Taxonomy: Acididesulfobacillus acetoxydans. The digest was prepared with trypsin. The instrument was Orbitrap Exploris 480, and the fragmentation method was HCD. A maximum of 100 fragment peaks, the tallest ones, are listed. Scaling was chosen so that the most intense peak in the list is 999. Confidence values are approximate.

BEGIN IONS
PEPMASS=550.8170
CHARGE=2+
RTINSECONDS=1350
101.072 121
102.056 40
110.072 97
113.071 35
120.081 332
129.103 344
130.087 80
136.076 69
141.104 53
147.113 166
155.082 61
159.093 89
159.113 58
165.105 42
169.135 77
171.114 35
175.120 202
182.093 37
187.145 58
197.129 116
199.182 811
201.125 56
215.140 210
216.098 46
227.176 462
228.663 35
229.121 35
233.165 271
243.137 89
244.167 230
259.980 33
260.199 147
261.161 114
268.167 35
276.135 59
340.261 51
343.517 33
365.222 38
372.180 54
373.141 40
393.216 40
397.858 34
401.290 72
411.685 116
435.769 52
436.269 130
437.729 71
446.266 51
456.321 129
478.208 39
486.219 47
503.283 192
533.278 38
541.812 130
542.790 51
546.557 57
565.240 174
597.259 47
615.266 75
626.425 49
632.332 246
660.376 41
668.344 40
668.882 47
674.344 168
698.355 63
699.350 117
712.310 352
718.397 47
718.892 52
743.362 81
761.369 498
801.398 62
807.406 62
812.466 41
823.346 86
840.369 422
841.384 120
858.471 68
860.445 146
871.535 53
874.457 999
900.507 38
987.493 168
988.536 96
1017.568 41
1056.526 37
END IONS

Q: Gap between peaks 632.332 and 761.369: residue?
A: The match is glutamate (E): gap 129.037, residue mass 129.043.

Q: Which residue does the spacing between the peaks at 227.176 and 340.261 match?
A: A gap of 113.085 fits leucine or isoleucine (L/I), residue mass 113.084.

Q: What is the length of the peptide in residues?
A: Its length is 10 residues.

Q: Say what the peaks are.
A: 147.113 [y1+ +K], 260.199 [y2+ +I], 446.266 [y4+ +GE], 503.283 [y5+ +G], 632.332 [y6+ +E], 761.369 [y7+ +E], 874.457 [y8+ +L], 437.729 [y8++], 227.176 [b2+ +LL], 340.261 [b3+ +L], 129.103 [y1-H2O+], 130.087 [y1-NH3+], 243.137 [y5-H2O++], 743.362 [y7-H2O+], 372.180 [y7-H2O++], 199.182 [a2+], 541.812 [prec-H2O++], 102.056 [imm E]

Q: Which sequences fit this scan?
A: LLLEEGGEIK [very high]

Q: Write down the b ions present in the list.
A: b2 and b3.

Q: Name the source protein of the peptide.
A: FemABX peptidyl transferase family profile (DEACI_0382, A0A8S0Y1P3), residues 48 to 57.